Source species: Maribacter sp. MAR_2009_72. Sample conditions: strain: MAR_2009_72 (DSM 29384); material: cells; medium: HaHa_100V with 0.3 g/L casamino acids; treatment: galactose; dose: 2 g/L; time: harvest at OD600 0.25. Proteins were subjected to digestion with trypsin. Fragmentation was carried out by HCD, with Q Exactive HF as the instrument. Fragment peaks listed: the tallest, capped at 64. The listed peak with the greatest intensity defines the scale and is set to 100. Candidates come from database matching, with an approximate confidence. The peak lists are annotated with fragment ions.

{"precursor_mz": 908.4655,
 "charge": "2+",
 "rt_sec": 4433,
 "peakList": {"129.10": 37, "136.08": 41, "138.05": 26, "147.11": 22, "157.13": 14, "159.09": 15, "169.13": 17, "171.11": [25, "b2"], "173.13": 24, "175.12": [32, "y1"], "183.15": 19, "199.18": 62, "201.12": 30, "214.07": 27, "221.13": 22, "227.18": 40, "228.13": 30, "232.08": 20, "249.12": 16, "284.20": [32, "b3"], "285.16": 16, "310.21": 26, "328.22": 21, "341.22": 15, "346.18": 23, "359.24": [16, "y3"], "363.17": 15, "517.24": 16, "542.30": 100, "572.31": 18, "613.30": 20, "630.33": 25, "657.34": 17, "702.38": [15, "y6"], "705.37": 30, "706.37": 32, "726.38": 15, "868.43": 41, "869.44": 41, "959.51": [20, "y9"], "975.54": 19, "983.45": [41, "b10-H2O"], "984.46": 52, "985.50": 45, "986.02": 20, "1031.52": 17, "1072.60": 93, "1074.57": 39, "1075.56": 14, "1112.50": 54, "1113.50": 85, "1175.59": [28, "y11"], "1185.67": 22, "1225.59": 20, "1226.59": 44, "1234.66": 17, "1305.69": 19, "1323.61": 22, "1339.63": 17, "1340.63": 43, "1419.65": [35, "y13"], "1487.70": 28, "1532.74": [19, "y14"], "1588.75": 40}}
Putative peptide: VAILDETDSGLDIDALR
Est. probability: 90%
Molecular formula: C77H130N20O30
Observed mass: 1814.916 Da
Residues whose order the peaks leave open: V1-A2, D5-E6, T7-D8, S9-L11, D12-D14, A15-L16